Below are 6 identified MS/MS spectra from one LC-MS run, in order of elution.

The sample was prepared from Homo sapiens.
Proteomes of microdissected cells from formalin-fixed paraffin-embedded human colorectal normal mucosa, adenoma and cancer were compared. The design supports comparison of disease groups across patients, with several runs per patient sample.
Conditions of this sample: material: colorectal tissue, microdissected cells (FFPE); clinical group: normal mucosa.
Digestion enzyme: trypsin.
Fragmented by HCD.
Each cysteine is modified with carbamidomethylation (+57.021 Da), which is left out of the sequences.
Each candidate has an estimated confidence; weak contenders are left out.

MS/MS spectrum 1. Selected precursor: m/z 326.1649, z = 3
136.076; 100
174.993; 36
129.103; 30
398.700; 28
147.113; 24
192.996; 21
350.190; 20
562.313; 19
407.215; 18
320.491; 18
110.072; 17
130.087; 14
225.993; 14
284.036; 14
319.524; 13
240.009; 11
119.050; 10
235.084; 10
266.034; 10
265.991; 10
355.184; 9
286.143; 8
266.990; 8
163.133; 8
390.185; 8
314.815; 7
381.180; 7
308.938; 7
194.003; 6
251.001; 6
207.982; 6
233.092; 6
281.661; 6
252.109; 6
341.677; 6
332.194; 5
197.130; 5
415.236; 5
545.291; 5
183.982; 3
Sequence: YNHCRVK (98%)
Protein match: UTP--glucose-1-phosphate uridylyltransferase (UGP2, Q16851)
Matched peaks:
imm. Y 136.076
y1-H2O 129.103
y6-NH3 2+ 398.700
y1 147.113
y5 2+ 350.190
y4 562.313
y6 2+ 407.215
precursor-NH3 3+ 320.491
imm. H 110.072
y1-NH3 130.087
y4 2+ 281.661
int(NH) 252.109
y5-NH3 2+ 341.677
y4-NH3 545.291

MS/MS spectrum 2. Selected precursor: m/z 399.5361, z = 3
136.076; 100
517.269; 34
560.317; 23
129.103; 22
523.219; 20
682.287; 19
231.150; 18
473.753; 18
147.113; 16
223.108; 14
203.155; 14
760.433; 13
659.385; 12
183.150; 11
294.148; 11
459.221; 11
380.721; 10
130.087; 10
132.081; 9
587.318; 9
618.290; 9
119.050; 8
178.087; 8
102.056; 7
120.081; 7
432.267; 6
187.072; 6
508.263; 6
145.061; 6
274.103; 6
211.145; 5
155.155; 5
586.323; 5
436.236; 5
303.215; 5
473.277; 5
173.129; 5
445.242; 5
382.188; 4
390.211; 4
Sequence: YSGETVQERK (99%)
Protein match: Complex I assembly factor TIMMDC1, mitochondrial (TIMMDC1, Q9NPL8)
Matched peaks:
imm. Y 136.076
y9 2+ 517.269
y4 560.317
y1-H2O 129.103
y8 2+ 473.753
y1 147.113
a2 223.108
y6 760.433
y5 659.385
y6 2+ 380.721
y1-NH3 130.087
imm. E 102.056
int(GE) 187.072
y9-H2O 2+ 508.263
int(SG) 145.061
int(SGE) 274.103
y7-H2O 2+ 436.236
y2 303.215
y7 2+ 445.242

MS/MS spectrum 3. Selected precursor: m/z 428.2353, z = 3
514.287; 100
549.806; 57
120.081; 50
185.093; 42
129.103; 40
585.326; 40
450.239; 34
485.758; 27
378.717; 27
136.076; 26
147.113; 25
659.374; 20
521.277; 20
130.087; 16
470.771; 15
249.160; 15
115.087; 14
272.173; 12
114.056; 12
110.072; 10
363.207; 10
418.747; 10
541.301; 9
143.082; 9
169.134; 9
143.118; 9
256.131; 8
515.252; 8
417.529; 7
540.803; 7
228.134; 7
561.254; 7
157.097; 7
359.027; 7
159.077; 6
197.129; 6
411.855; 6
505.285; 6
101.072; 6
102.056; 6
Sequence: [Acetyl]-AAASSPPRAERK (90%)
Protein match: Potassium voltage-gated channel subfamily KQT member 1 (KCNQ1, P51787)
Matched peaks:
y9 2+ 514.287
y10 2+ 549.806
b2 185.093
y1-H2O 129.103
y11 2+ 585.326
y1 147.113
y1-NH3 130.087
y8 2+ 470.771
int(AA-CO) 115.087
b1 114.056
int(AA) 143.082
b3 256.131
y10-H2O 2+ 540.803
a3 228.134
a2 157.097
int(AS) 159.077
y9-H2O 2+ 505.285
imm. E 102.056

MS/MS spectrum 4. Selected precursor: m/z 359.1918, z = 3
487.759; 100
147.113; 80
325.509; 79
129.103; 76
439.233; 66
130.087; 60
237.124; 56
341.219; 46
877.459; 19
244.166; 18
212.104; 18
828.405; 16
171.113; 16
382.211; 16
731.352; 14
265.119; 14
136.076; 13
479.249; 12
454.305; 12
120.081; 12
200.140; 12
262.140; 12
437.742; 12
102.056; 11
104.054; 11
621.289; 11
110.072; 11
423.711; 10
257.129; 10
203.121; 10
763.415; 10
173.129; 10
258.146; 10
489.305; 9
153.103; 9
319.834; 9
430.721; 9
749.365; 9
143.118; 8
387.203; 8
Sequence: TPNLRMSEK (99%)
Protein match: 6-phosphofructo-2-kinase/fructose-2,6-bisphosphatase 2 (PFKFB2, O60825)
Matched peaks:
y8 2+ 487.759
y1 147.113
y8 3+ 325.509
y1-H2O 129.103
y7 2+ 439.233
y1-NH3 130.087
y7 877.459
int(PN) 212.104
a2 171.113
y6 2+ 382.211
y8-NH3 2+ 479.249
imm. E 102.056
imm. M 104.054
y6 763.415
y2-H2O 258.146
y7-NH3 2+ 430.721

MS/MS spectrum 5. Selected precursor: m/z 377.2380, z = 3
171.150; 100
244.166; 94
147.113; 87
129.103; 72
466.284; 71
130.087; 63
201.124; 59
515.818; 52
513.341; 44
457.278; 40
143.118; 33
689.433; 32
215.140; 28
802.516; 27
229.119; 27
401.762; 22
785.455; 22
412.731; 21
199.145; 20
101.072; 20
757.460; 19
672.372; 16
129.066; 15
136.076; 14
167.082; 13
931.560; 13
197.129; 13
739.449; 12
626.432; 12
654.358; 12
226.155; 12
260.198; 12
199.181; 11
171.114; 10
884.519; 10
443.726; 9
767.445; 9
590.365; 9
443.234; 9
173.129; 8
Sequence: VVEIVRSSLK (99%)
Protein match: D-beta-hydroxybutyrate dehydrogenase, mitochondrial (BDH1, Q02338)
Matched peaks:
a2 171.150
y1 147.113
y1-H2O 129.103
y8 2+ 466.284
y1-NH3 130.087
int(SL) 201.124
y9 2+ 515.818
y8-H2O 2+ 457.278
y6 689.433
y7 802.516
int(VE) 229.119
y7 2+ 401.762
b2 199.145
y8 931.560
y2 260.198
y5 590.365
int(SL-CO) 173.129

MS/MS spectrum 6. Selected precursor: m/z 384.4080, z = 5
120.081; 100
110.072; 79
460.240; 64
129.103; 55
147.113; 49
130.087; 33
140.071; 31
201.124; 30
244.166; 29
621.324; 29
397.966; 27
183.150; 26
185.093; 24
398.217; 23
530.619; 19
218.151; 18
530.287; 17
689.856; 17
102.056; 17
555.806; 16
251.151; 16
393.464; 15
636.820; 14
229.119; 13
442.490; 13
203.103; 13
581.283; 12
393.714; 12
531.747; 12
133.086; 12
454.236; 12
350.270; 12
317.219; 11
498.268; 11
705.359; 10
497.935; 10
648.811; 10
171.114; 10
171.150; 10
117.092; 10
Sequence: VETPLHMAARAGHTEVAK (99%)
Protein match: Ankyrin-1 (ANK1, P16157)
Matched peaks:
imm. H 110.072
y13 3+ 460.240
y1-H2O 129.103
y1 147.113
y1-NH3 130.087
a2 201.124
y12 2+ 621.324
y15 3+ iso1 530.619
y2 218.151
y15 3+ 530.287
y13 2+ 689.856
imm. E 102.056
y11 2+ 555.806
int(LH) 251.151
b2 229.119
y3 317.219
y14 3+ iso1 498.268
y14 3+ 497.935
int(VA) 171.114